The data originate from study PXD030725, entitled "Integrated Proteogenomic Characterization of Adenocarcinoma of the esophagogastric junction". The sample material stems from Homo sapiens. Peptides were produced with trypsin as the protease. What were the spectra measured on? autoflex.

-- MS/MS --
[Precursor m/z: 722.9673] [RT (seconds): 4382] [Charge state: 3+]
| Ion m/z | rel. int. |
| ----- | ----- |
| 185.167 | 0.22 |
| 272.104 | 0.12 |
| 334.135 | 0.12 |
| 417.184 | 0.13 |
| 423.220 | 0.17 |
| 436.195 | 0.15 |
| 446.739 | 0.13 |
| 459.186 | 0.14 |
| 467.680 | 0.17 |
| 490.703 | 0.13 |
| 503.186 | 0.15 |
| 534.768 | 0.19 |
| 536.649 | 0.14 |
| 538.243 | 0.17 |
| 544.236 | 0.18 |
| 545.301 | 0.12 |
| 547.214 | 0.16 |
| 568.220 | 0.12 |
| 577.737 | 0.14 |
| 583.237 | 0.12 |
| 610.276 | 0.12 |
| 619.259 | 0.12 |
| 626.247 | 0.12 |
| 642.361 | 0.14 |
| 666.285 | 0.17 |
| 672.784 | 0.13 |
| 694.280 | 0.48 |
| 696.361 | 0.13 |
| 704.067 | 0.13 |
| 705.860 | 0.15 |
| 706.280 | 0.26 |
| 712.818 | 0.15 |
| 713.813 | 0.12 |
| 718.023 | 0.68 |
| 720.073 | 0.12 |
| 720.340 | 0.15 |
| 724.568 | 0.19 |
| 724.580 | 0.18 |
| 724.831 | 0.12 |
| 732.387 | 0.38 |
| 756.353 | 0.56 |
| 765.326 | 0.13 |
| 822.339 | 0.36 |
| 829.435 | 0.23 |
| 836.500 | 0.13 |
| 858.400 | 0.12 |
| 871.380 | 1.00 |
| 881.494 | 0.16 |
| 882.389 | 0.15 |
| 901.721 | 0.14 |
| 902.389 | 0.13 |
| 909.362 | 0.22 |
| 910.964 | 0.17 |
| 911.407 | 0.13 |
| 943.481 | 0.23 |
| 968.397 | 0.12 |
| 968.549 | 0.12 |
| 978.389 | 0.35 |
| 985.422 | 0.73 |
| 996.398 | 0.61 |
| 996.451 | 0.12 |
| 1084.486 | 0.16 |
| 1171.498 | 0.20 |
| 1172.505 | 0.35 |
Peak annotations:
* 423.220 = y3
* 436.195 = y7²⁺
* 503.186 = internal SWND
* 538.243 = y4
* 547.214 = b4
* 577.737 = y9-NH3²⁺
* 583.237 = b9-NH3²⁺
* 666.285 = a5
* 694.280 = b5
* 706.280 = b11²⁺
* 756.353 = y6
* 822.339 = b6
* 871.380 = y7
* 909.362 = b7
* 968.397 = y8-NH3
* 978.389 = b8-H2O
* 985.422 = y8
* 996.398 = b8
* 1171.498 = y9
Call: FMHMFQSSWNDFADFEK (prob. 0.99)
PTMs: none
Calculated mass: 2165.8975 Da
Precursor error: -8.1 ppm
Intensity explained: 45%
Bonds covered: 10 of 16
Observed mass: 2165.880 Da
Order not fixed by the main ion series: F1-M4, F12-A13, F15-K17